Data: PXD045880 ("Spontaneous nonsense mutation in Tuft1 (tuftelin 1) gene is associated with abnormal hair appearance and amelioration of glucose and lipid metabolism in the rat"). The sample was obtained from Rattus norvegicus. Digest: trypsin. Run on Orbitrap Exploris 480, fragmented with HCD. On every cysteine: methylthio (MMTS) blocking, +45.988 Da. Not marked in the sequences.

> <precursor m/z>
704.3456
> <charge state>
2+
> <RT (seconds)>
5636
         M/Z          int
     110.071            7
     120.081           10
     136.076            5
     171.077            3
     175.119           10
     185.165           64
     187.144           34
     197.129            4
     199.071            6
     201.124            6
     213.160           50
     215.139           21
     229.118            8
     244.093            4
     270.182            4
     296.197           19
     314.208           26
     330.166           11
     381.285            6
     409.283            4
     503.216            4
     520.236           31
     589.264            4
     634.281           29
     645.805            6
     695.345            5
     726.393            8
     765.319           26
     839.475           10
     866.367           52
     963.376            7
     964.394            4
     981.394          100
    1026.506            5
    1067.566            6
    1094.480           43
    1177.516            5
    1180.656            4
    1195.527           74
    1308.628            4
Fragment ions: {"175.119": "y1+", "520.236": "y4+", "634.281": "y5+", "765.319": "y6+", "866.367": "y7+", "981.394": "y8+", "1094.480": "y9+", "1195.527": "y10+", "213.160": "b2+", "314.208": "b3+", "503.216": "y4-NH3+", "963.376": "y8-H2O+", "1177.516": "y10-H2O+", "589.264": "y10-H2O++", "645.805": "y11-H2O++", "296.197": "b3-H2O+", "409.283": "b4-H2O+", "185.165": "a2+", "695.345": "precursor-H2O++", "187.144": "int LT-CO", "197.129": "int LT-H2O", "201.124": "int LD-CO", "215.139": "int LT", "229.118": "int LD", "330.166": "int TLD"}
Best candidate: VLTLDTMNPCVR
Chance of being right: 99%
Monoisotopic mass: 1406.6720 Da
Precursor mass error: +3.3 ppm
Matched intensity: 88%
Measured neutral mass: 1406.677 Da
Stretches of unproven order: V1-L2, P9-V11